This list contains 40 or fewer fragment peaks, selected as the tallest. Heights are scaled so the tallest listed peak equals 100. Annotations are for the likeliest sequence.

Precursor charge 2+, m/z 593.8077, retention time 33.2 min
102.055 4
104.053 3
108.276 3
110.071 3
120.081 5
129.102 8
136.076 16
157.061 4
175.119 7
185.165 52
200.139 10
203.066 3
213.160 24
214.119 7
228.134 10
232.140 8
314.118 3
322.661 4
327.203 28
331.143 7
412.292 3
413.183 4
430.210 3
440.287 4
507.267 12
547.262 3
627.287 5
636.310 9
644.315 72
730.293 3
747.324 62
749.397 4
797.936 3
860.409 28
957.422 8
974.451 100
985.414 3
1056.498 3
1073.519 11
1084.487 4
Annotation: {"175.119": "y1", "232.140": "y2", "547.262": "y4", "644.315": "y5", "322.661": "y5(2+)", "747.324": "y6", "860.409": "y7", "974.451": "y8", "1073.519": "y9", "213.160": "b2", "327.203": "b3", "440.287": "b4", "627.287": "y5-NH3", "730.293": "y6-NH3", "957.422": "y8-NH3", "1056.498": "y9-NH3", "185.165": "a2", "412.292": "a4", "200.139": "int NL-CO", "214.119": "int VN", "228.134": "int NL", "331.143": "int NLC", "413.183": "int PWE", "430.210": "int VNLC", "102.055": "imm E"}
Peptide: IVNLCPWEGR
Confidence: firm, 99%
Molecular formula: C53H83N15O14S | Theoretical neutral mass: 1185.5965 Da | Error: +3.7 ppm | Bonds covered: 8 of 9 | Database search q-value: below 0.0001 | Protein: DEAD/DEAH box helicase domain protein (Amuc_2025, B2UP64) | Location: 166-175 | Taxon: Akkermansia muciniphila | Residues the ladder does not order: W7-E8

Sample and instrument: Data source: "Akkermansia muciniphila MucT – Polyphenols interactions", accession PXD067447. The specimen is from Akkermansia muciniphila ATCC BAA-835. The sample: strain: MucT (ATCC BAA-835); material: cells; medium: basal medium; treatment: vehicle control; time: 21 h. Enzyme used for proteolysis: trypsin. These are HCD spectra acquired on Orbitrap Exploris 480.